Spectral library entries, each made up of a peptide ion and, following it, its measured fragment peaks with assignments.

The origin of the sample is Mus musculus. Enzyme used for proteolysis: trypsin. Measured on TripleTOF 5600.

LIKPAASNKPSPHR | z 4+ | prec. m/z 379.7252
110.070 20 imm. H
129.096 24
129.106 78
141.104 33
150.952 32
167.092 16
169.100 16
175.124 36
226.114 45
235.115 37
240.135 20 int. PAA
252.139 24
295.148 32 y2-NH3
330.181 12
351.210 12
392.195 40
404.190 16
409.236 32 y3
410.713 12
420.226 12
489.261 12
496.268 28 y4
507.285 8
510.280 12
552.266 12
559.263 8
563.297 12
575.305 24 y5-H2O
581.309 20 y11++
593.310 100 y5
593.331 71
644.325 8
645.291 16
708.280 8
721.409 17 y6
723.346 8
731.430 8
802.411 8
835.435 13
837.413 9
922.470 17 y8
993.523 12 y9
1014.619 8
1046.567 8 y10-H2O
1047.528 8 y10-NH3
1064.565 16 y10
Reliability: 0.99

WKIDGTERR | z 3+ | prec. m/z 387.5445
102.056 9 imm. E
110.072 9
112.087 22 imm. R-NH3
113.108 11
115.086 14
116.071 11
129.103 51
130.065 38
132.080 78
158.060 34
159.091 100 imm. W
166.114 13 y2++
167.082 9
170.059 50
175.119 56 y1
195.149 11
197.164 13
224.176 8
225.137 34
226.120 11
229.118 9
238.081 8
251.113 10
252.167 9
253.131 13
254.161 12
256.097 12
269.122 14
270.106 8
270.159 30
287.186 8 a2
297.167 17 b2-H2O
298.153 15 b2-NH3
309.669 80 y5++
314.184 8
314.195 15 y2-NH3
315.174 8
331.218 10 y2
355.250 9
367.186 18 y6++
372.536 12
400.231 8
416.219 8
423.723 31 y7++
425.228 8
443.237 23 y3-NH3
443.251 11
444.219 14 int. GTER
462.224 25
462.240 23
558.295 16
559.253 12
577.244 8
577.261 13
600.325 12 b5
601.305 37 y5-NH3
618.330 15 y5
642.352 8
655.321 13
673.331 18
690.339 22
698.324 14
716.335 29 y6-NH3
974.541 22 y8
Reliability: 0.99

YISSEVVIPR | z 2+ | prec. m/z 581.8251
110.077 13
120.082 16
129.106 18
136.076 44 imm. Y
175.119 20 y1
197.124 10
219.148 7
226.120 10
249.160 52 a2
249.171 19
255.145 16 y2-NH3
258.156 8
272.172 24 y2
277.150 10
286.107 15
296.172 7
303.199 7
304.113 13 int. SSE
310.176 7
316.147 7
319.126 10
342.184 10
345.184 7
366.171 7
373.230 7
375.186 9
385.257 11 y3
403.187 18
417.238 10
424.243 7
443.231 9
464.241 10
466.237 7
484.323 20 y4
486.254 24
488.269 7
496.243 7
502.237 7
504.266 5
506.273 6
554.283 5
570.326 9
588.308 13
598.331 9
610.342 5
658.358 7
685.338 8
712.436 7 y6
744.349 5
746.448 5
751.406 11
756.427 9
761.408 5
799.469 19 y7
805.369 5
815.383 7
823.408 5
886.461 21
886.500 100 y8
917.435 10
999.574 14 y9
1006.512 5
1034.628 4
1265.607 7
Reliability: 0.99

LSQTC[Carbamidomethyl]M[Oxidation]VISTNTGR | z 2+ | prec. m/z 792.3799
212.103 12
241.089 13
262.081 12 int. TC[Carbamidomethyl]
272.130 16
299.135 12
308.076 17
317.131 9
337.122 12
401.208 9
407.145 12
447.227 13 y4
492.220 12
508.191 16
520.175 9
548.274 35 y5
618.276 9 y6-NH3
635.304 100 y6
651.322 12
677.359 9
737.287 8 b6
748.369 28
748.396 44 y7
774.416 8
775.425 8
808.354 8
819.346 8
820.312 12
847.454 43 y8
890.369 8
907.411 8
930.504 17
979.464 8
994.476 16 y9
999.534 8
1005.442 8
1006.466 8
1090.538 31
1102.495 12
1154.538 23 y10
1155.521 8
1173.520 12
1191.536 19
1191.588 27
1255.576 33 y11
1365.615 12 y12-H2O
1635.743 12
Reliability: 0.99